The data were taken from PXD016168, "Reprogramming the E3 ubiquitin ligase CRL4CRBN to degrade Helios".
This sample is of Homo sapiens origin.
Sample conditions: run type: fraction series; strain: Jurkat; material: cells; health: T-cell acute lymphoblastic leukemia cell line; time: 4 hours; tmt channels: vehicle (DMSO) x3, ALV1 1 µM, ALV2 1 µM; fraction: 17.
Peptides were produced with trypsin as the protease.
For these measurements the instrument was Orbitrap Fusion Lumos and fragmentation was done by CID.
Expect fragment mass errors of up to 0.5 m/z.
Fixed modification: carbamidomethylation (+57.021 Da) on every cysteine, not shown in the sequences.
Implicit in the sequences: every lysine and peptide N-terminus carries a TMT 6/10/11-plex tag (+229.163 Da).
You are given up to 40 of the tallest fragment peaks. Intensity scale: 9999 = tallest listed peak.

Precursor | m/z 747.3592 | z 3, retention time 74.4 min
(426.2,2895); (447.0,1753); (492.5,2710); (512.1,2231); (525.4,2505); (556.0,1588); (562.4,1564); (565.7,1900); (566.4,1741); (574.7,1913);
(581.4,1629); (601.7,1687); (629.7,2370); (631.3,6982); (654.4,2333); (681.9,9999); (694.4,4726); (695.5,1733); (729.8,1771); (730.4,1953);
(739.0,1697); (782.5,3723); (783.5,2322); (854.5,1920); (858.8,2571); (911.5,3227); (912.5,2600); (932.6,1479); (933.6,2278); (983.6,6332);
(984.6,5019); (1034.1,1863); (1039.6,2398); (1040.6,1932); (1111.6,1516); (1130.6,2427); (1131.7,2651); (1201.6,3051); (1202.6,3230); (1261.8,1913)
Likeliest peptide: SYTLCEFAQEQEVNHR [0.99]
Theoretical neutral mass: 2239.0531 Da; Mass error: +1.2 ppm; Cleavages seen: 11 of 15; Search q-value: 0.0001; Protein's organism: Homo sapiens; Neutral mass: 2239.056 Da
Peak annotations: 983.6 (b6+); 984.6 (b6+ 13C); 694.4 (b4+); 782.5 (y6+); 911.5 (y7+); 1201.6 (b8+); 426.2 (y3+); 492.5 (b6++); 858.8 (b12++); 525.4 (y4+); 1130.6 (b7+); 1039.6 (y8+); 629.7 (y10++); 654.4 (y5+); 783.5 (y6+ 13C); 1040.6 (y8+ 13C); 854.5 (b5+); 729.8 (b10++); 695.5 (b4+ 13C); 601.7 (b8++); 581.4 (b3+); 556.0 (y9++)